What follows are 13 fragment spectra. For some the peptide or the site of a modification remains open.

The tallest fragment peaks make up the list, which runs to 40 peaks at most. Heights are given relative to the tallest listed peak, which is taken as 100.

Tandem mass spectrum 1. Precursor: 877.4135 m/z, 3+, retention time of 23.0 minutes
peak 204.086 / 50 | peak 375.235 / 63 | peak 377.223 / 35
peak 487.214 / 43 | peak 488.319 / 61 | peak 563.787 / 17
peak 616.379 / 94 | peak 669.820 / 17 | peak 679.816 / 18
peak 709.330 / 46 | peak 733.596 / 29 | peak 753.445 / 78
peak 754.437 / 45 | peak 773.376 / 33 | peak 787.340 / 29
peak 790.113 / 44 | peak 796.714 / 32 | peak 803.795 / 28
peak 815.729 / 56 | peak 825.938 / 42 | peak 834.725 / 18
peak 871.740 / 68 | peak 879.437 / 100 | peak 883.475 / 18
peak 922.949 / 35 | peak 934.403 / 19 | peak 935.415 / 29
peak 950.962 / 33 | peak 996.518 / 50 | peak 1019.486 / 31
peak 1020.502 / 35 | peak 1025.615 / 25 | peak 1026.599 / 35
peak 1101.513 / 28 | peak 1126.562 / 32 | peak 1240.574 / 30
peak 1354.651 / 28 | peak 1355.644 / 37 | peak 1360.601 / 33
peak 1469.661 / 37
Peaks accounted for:
375.235,y3
488.319,y4
616.379,y5
753.445,y6
377.223,y6(2+)
996.518,y8
1240.574,y10
1354.651,y11
1469.661,y12
834.725,y20(3+)
487.214,b4
787.340,b6
934.403,b7
871.740,p-NH3(3+)
1355.644,y11 isotope
Ranking:
#1 (cam)-ADKDYHFKVDNDENEHQLSLR	50%
#2 ADKDYH(cam)FKVDNDENEHQLSLR	10%
The doubt is over which residue is modified.
Measured neutral mass: 2629.219 Da

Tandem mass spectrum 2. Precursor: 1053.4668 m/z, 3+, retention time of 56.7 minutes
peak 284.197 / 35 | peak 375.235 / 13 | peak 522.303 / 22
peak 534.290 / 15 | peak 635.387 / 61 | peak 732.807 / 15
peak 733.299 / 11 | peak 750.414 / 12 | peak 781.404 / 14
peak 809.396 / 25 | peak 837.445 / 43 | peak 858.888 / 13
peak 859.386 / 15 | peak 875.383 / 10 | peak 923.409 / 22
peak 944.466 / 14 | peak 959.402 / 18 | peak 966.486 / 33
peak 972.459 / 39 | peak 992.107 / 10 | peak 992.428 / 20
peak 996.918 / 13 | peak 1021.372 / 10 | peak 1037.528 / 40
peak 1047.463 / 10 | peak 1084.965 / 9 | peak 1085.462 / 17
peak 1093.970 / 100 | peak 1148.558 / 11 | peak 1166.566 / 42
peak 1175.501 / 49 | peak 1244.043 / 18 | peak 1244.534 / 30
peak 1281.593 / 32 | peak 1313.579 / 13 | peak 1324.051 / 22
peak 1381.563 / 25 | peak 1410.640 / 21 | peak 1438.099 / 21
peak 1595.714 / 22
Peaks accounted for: -
Ranking: no confident match
Measured neutral mass: 3157.379 Da

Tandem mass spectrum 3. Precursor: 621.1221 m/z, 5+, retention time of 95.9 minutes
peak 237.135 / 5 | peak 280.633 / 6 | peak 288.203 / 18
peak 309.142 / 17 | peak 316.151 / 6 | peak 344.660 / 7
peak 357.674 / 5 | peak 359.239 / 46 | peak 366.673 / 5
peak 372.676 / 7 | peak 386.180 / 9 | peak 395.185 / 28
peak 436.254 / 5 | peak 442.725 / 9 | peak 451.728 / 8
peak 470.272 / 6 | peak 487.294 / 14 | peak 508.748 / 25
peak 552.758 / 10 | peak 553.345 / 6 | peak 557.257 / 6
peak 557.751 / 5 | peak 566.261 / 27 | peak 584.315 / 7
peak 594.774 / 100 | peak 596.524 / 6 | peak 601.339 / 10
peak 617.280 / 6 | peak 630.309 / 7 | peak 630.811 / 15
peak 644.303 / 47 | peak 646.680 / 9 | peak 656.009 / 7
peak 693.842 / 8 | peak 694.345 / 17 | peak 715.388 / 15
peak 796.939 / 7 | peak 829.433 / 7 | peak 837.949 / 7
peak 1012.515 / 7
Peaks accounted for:
237.135,b2
617.280,b5
309.142,b5(2+)
344.660,b6(2+)
395.185,b7(2+)
451.728,b8(2+)
552.758,b10(2+)
630.811,b12(2+)
386.180,b7-H2O(2+)
442.725,b8-H2O(2+)
316.151,internal LSD
Ranking:
#1 HVDAH(cam)ATLSDGVVVQVMGLLSNSGQPERK	25%
#2 HVD(cam)AHATLSDGVVVQVMGLLSNSGQPERK	10%
The doubt is over which residue is modified.
Measured neutral mass: 3100.574 Da

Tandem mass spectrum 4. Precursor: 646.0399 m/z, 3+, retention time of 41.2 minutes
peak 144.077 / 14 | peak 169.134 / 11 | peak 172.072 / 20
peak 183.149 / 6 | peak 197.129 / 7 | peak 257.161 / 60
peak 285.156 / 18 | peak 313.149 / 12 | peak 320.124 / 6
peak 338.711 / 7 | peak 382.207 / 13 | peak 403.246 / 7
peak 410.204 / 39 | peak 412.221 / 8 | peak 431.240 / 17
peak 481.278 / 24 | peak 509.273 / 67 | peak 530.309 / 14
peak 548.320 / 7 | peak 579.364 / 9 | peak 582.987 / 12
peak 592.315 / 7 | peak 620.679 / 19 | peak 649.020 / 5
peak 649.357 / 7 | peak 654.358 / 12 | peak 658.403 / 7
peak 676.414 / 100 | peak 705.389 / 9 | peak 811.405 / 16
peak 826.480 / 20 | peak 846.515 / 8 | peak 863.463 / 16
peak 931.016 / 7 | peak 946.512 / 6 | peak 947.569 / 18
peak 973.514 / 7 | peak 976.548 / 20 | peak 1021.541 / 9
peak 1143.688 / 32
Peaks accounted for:
579.364,y5
676.414,y6
338.711,y6(2+)
846.515,y8
947.569,y9
1143.688,y11
826.480,y17(2+)
172.072,b1
285.156,b2
382.207,b3
144.077,a1
257.161,a2
169.134,internal VP-CO
197.129,internal VP
313.149,internal PSGA
410.204,internal PPSGA
412.221,internal PSGAV
431.240,internal PPHV
509.273,internal PPSGAV
530.309,internal PPHVV
Ranking:
#1 (cam)-NLPPSGAVPVTGIPPHVVK	40%
Measured neutral mass: 1935.098 Da

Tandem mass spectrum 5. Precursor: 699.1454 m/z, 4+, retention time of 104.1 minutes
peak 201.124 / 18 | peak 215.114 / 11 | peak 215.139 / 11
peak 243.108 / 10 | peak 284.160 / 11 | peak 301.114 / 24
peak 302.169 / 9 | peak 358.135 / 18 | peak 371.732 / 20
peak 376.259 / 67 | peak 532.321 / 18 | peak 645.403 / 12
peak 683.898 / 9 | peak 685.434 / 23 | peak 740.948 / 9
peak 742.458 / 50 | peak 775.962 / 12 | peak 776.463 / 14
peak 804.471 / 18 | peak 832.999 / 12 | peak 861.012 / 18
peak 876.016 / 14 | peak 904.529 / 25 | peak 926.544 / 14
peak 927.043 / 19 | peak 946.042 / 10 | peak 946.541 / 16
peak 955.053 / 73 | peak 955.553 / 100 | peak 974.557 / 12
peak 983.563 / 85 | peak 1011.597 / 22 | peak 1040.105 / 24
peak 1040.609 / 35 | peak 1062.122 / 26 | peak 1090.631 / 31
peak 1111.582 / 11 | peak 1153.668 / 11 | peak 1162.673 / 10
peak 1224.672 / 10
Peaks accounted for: -
Ranking: no confident match
Measured neutral mass: 2792.552 Da

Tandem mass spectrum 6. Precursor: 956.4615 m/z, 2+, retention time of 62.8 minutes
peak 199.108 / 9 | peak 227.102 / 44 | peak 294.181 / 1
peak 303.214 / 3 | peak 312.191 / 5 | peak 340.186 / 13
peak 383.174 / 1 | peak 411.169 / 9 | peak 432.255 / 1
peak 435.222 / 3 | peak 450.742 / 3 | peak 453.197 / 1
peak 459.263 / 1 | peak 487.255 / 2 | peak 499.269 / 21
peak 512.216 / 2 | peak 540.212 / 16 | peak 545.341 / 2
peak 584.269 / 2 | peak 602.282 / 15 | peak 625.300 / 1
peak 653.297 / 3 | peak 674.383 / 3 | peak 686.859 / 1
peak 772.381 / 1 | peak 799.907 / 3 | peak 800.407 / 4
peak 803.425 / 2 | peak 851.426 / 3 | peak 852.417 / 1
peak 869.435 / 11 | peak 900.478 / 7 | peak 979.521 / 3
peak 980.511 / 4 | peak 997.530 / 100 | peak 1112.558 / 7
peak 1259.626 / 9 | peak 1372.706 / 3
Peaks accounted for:
303.214,y2
432.255,y3
545.341,y4
674.383,y5
803.425,y6
900.478,y7
997.530,y8
499.269,y8(2+)
1112.558,y9
1259.626,y10
1372.706,y11
686.859,y11(2+)
799.907,y13(2+)
411.169,b4
540.212,b5
653.297,b6
979.521,y8-H2O
980.511,y8-NH3
383.174,a4
512.216,a5
625.300,a6
199.108,internal PE-CO
227.102,internal PE
340.186,internal LPE
453.197,internal PPEE
487.255,internal PEIF
602.282,internal PEIFD
800.407,y13(2+) isotope
Ranking:
#1 C(pyrocam)GLPEIFDPPEELERK	70%
Measured neutral mass: 1910.908 Da

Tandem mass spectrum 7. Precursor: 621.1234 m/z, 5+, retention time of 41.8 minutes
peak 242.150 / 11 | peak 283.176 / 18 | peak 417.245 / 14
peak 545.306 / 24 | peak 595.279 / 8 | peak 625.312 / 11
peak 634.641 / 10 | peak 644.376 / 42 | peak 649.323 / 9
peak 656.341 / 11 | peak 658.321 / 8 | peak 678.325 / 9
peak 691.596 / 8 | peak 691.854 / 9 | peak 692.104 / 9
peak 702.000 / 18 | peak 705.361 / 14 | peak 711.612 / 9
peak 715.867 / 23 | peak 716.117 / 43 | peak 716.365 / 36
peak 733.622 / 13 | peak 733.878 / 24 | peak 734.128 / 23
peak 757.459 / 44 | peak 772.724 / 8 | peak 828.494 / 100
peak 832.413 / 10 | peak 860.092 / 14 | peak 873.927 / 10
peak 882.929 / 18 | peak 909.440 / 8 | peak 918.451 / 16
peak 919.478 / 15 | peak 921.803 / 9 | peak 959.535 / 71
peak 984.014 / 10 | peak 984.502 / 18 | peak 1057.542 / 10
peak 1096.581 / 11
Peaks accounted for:
417.245,y3
545.306,y4
644.376,y5
757.459,y6
828.494,y7
959.535,y8
1096.581,y9
919.478,y16(2+)
984.014,y17(2+)
656.341,y17(3+)
1057.542,y18(2+)
705.361,y18(3+)
772.724,y20(3+)
860.092,y22(3+)
921.803,y23(3+)
242.150,b3
283.176,internal PK(cam)
Ranking:
#1 GLAPK(cam)FDTTFESARPTQTHMALVQLER	45%
#2 GLAPKFD(cam)TTFESARPTQTHMALVQLER	20%
#3 (cam)-GLAPKFDTTFESARPTQTHMALVQLER	5%
The doubt is over which residue is modified.
Measured neutral mass: 3100.581 Da

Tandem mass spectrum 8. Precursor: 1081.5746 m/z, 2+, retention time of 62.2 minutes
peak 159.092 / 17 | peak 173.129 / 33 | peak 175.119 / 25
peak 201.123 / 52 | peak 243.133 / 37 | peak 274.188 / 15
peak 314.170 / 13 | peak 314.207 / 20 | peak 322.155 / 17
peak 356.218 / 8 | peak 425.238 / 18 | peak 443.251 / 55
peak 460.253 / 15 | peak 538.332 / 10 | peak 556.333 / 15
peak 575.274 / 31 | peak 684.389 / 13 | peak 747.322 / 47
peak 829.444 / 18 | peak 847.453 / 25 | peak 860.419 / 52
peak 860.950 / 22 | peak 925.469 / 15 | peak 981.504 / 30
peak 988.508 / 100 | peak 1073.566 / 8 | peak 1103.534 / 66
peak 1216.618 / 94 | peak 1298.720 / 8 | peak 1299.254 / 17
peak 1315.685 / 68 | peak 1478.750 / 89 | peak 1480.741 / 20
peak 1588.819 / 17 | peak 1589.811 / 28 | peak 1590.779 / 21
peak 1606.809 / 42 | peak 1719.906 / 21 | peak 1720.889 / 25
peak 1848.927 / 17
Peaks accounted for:
175.119,y1
274.188,y2
460.253,y3
575.274,y4
747.322,y6
860.419,y7
988.508,y8
1103.534,y9
1216.618,y10
1315.685,y11
1478.750,y12
1606.809,y13
1719.906,y14
1848.927,y15
981.504,y16(2+)
201.123,b2
314.207,b3
443.251,b4
556.333,b5
684.389,b6
847.453,b7
1588.819,y13-H2O
425.238,b4-H2O
829.444,b7-H2O
173.129,a2
243.133,internal LE
356.218,internal LEL
1589.811,y13-H2O isotope
Ranking:
#1 TVLELQYVLDKLGDDE(cam)VR	70%
Measured neutral mass: 2161.135 Da

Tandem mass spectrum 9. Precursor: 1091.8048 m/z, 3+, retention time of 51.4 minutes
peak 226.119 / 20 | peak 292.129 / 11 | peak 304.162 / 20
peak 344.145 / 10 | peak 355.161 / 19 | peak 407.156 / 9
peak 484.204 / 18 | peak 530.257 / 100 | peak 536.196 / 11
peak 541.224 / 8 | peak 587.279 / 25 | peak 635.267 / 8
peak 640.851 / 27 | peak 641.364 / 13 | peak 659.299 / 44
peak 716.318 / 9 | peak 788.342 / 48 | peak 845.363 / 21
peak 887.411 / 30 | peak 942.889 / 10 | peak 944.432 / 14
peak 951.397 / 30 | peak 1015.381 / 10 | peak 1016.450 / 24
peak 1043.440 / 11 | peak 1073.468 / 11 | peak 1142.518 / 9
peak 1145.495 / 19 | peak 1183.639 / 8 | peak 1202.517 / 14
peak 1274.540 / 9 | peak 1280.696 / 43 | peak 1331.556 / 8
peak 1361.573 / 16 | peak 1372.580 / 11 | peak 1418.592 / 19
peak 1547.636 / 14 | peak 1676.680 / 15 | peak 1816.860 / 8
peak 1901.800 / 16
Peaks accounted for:
304.162,y2
530.257,y4
659.299,y5
788.342,y6
887.411,y7
1016.450,y8
1145.495,y9
1274.540,y10
1361.573,y11
1547.636,y12
1676.680,y13
1901.800,y15
951.397,y15(2+)
292.129,b2
407.156,b3
536.196,b4
635.267,b5
1043.440,b9
1142.518,b10
942.889,y15-NH3(2+)
226.119,internal PQ
344.145,internal DEV
355.161,internal EPQ
484.204,internal EPQE
541.224,internal PQEE(cam)
Ranking:
#1 YQDEVFGGFVTEPQEE(cam)SEEEVEEPEER	20%
#2 YQDEVFGGFVTEPQEESE(cam)EEVEEPEER	20%
#3 YQDEVFGGFVTEPQEESEE(cam)EVEEPEER	20%
#4 YQDEVFGGFVTEPQEESEEE(cam)VEEPEER	5%
The doubt is over which residue is modified.
Measured neutral mass: 3272.393 Da

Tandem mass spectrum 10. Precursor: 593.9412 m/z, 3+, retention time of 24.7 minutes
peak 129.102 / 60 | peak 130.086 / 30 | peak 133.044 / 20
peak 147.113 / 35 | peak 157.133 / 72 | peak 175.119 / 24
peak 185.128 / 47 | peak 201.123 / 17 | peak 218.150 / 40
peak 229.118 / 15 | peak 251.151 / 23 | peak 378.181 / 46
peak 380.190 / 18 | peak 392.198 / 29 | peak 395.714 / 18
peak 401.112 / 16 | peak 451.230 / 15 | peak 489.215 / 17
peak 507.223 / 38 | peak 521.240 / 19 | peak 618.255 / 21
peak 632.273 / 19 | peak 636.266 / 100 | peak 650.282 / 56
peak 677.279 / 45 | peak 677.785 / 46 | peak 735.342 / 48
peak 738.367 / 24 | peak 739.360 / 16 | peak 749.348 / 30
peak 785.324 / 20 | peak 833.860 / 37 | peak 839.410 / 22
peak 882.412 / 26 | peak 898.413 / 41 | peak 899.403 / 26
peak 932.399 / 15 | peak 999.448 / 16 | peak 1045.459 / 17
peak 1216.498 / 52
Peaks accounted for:
147.113,y1
218.150,y2
378.181,y3
507.223,y4
636.266,y5
735.342,y6
882.412,y7
1216.498,y10
677.279,y11(2+)
833.860,y14(2+)
185.128,b2
898.413,b8
129.102,y1-H2O
130.086,y1-NH3
201.123,y2-NH3
489.215,y4-H2O
618.255,y5-H2O
157.133,a2
229.118,internal VE
251.151,internal LH
380.190,internal ELH
451.230,internal AELH
133.044,immonium C(cam)
677.785,y11(2+) isotope
Ranking:
#1 LAELHGNM(diox)FVEEC(cam)AK	85%
Theoretical neutral mass: 1778.7968 Da
Measured neutral mass: 1778.802 Da

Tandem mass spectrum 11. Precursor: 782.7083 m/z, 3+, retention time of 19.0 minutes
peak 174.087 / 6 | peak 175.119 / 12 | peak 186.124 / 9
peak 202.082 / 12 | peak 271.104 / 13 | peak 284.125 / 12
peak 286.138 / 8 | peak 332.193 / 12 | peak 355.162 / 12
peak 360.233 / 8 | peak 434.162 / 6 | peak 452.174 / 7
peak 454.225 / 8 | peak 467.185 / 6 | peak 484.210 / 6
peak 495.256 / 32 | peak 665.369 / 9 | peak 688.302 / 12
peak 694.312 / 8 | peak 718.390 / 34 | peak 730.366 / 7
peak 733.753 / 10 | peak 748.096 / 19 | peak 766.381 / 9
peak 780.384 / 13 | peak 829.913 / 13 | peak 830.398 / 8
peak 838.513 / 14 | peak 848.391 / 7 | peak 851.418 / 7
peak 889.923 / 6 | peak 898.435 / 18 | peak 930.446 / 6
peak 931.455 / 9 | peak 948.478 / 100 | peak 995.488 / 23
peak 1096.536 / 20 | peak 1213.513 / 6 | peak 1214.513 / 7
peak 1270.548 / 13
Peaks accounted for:
332.193,y3
495.256,y4
665.369,y6
780.384,y7
851.418,y8
948.478,y9
829.913,y17(2+)
898.435,y18(2+)
202.082,b2
452.174,b4
688.302,b6
1213.513,b12
1270.548,b13
931.455,y9-NH3
889.923,y18-NH3(2+)
271.104,b3-H2O
434.162,b4-H2O
174.087,a2
186.124,internal GK
284.125,internal PAD
286.138,internal DAV
355.162,internal GLD(-h2o)S
454.225,internal PADAV
1214.513,b12 isotope
Ranking:
#1 NSSYVHGGLD(-h2o)SNGKPADAVYGQK	65%
#2 NSSYVHGGLDS(-h2o)NGKPADAVYGQK	15%
The doubt is over which residue is modified.
Measured neutral mass: 2345.103 Da

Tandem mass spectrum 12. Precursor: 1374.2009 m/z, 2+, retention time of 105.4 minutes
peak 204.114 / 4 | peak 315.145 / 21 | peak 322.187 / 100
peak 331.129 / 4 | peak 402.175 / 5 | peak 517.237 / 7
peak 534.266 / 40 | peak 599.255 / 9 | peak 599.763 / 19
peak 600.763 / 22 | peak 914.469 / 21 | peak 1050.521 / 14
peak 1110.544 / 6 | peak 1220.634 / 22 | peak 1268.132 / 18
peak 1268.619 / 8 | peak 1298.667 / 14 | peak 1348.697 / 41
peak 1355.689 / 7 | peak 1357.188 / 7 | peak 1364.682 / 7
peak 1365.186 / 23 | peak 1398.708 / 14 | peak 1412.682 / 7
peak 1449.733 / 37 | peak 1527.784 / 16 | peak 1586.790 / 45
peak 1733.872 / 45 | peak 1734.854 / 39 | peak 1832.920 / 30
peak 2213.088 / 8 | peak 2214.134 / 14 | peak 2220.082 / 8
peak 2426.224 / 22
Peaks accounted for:
322.187,y2
534.266,y4
1050.521,y10
1220.634,y12
1348.697,y14
1449.733,y15
1586.790,y16
1733.872,y17
1832.920,y18
1268.132,y24(2+)
1298.667,b11
1527.784,b14
2214.134,b22
2426.224,b24
517.237,y4-NH3
1365.186,p-H2O(2+)
315.145,internal WQ
331.129,internal QSS(fo)
Ranking:
#1 LVWQSS(fo)SVVFHTGAGISTASGIPDFR	10%
#2 LVWQSSS(fo)VVFHTGAGISTASGIPDFR	10%
#3 LVWQS(fo)SSVVFHTGAGISTASGIPDFR	10%
The doubt is over which residue is modified.
Measured neutral mass: 2746.387 Da

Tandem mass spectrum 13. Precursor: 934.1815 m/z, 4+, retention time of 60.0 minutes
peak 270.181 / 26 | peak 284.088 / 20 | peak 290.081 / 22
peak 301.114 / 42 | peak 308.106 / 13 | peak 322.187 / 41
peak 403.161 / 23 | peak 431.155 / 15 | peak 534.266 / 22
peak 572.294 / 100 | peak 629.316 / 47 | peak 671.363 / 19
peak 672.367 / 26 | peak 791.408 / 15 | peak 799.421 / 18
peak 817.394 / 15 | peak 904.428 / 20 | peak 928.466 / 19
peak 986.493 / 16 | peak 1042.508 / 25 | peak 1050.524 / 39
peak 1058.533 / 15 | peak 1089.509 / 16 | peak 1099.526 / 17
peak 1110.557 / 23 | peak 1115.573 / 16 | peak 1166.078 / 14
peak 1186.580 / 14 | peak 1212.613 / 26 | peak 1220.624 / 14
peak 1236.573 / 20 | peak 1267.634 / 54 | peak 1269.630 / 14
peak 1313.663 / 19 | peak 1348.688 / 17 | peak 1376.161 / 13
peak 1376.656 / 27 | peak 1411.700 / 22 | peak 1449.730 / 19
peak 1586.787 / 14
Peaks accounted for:
572.294,y4
671.363,y5
799.421,y6
928.466,y7
1042.508,y8
1212.613,y10
1313.663,y11
1058.533,y17(2+)
1376.161,y22(2+)
301.114,b3
284.088,b3-NH3
431.155,b4-NH3
1376.656,y22(2+) isotope
Ranking:
#1 GNEFFC(cam)EVDEDYIQDK(cam)FNLTGLNEQVPHYR	25%
#2 GNEFFC(cam)EVDEDYIQD(cam)KFNLTGLNEQVPHYR	10%
The doubt is over which residue is modified.
Measured neutral mass: 3732.697 Da

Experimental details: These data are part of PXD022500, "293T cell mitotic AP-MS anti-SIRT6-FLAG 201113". The sample is from Homo sapiens. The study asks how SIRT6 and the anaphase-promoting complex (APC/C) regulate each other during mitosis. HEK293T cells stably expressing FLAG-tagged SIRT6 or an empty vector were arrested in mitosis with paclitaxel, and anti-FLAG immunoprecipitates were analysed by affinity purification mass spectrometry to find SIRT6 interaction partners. Conditions of this sample: strain: HEK293T; material: cells; treatment: paclitaxel (mitotic arrest); time: mitosis; medium: DMEM with 10% fetal bovine serum; extract: anti-FLAG immunoprecipitation, in-gel digest. Enzymatic digestion was performed using trypsin. Acquisition: HCD on Q Exactive HF.